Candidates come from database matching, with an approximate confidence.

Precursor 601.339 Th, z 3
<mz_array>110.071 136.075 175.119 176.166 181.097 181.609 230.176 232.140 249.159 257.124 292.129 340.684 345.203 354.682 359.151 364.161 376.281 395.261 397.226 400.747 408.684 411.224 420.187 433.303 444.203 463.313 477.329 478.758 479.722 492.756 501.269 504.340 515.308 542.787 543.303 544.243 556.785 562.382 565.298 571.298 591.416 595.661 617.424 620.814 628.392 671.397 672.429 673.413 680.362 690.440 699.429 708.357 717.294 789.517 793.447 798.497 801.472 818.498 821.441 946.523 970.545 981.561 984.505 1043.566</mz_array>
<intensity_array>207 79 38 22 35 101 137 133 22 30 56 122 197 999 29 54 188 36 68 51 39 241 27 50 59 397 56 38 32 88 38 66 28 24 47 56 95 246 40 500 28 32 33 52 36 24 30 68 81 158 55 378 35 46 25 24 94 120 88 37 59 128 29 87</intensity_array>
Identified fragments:
376.28	y1 +K(tmt)
463.31	y2 +S
562.38	y3 +V
690.44	y4 +Q
818.50	y5 +Q
981.56	y6 +Y
345.20	b1 +(tmt)-D
571.30	b3 +PE
708.36	b4 +H
354.68	b4++
821.44	b5 +I
411.22	b5++
984.51	b6 +Y
492.76	b6++
556.79	b7++ +Q
620.81	b8++ +Q
672.43	y4-H2O
673.41	y4-NH3
801.47	y5-NH3
400.75	y5-H2O++
543.30	a3
680.36	a4
793.45	a5
595.66	precursor-NH3+++
257.12	int QQ
292.13	int YQ
110.07	imm H
136.08	imm Y
Rank 1: (tmt)-DPEHIYQQVSK(tmt) 0.99
Backbone bonds with an ion: 9 of 10; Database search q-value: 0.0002; Protein match: Transcription-repair-coupling factor (mfd, P30958); Location: 240-250; Taxon: Escherichia coli; Neutral mass: 1800.995 Da

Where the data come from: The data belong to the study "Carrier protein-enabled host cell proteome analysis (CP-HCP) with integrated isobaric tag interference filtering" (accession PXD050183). Source organism: Escherichia coli. The sample: strain: DH5-alpha; material: cell lysate digest; medium: LB broth. Enzymatic digestion was performed using trypsin. Mass spectrometer: Orbitrap Fusion. Fragmentation method: HCD.